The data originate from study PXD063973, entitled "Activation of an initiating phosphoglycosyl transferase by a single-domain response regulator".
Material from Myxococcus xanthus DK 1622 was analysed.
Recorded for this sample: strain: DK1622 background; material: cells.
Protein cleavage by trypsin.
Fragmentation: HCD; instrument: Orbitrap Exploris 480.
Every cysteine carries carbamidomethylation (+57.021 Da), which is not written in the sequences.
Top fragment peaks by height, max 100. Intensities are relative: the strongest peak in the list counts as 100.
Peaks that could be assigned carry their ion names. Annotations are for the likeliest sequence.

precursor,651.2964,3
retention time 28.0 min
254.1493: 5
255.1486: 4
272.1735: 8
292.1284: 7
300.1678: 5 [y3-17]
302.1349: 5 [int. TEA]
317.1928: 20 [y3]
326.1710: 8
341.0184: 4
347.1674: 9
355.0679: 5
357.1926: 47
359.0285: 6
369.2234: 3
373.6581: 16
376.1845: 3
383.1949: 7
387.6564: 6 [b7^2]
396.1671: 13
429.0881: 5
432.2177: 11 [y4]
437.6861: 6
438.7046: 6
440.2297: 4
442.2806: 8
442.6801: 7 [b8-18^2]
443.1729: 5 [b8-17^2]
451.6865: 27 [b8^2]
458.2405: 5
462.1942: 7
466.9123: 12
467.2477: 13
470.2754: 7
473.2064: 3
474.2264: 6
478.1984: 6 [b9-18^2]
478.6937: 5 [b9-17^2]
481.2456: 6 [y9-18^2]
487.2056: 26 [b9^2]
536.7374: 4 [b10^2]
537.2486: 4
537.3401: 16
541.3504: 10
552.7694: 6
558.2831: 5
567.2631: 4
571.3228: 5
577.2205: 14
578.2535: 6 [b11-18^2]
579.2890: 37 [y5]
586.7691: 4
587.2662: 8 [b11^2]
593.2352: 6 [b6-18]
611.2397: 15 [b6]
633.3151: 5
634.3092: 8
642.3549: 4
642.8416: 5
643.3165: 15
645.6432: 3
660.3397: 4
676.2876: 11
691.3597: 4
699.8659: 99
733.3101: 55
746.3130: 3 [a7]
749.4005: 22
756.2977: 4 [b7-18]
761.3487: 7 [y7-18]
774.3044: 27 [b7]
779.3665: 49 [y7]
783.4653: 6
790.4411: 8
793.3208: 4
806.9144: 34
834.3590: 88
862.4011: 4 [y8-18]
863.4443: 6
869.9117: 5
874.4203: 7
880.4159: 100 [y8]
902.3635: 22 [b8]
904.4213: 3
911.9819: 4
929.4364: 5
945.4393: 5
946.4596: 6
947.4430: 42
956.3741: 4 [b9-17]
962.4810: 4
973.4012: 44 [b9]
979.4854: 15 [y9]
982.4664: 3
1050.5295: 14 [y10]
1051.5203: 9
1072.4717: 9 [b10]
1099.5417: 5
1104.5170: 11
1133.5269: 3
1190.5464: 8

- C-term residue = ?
  Arginine, written R.

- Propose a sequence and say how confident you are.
  TGHEDAYQAVTEAFDAAR
Chance of being right: 0.99

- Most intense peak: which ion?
  For m/z 880.4159, the assignment is y8: the last 8 residues (TEAFDAAR), charge 1+.

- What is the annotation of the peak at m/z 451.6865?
  You are looking at b8^2 at m/z 451.6865, which corresponds to the first 8 residues (TGHEDAYQ), charge 2+.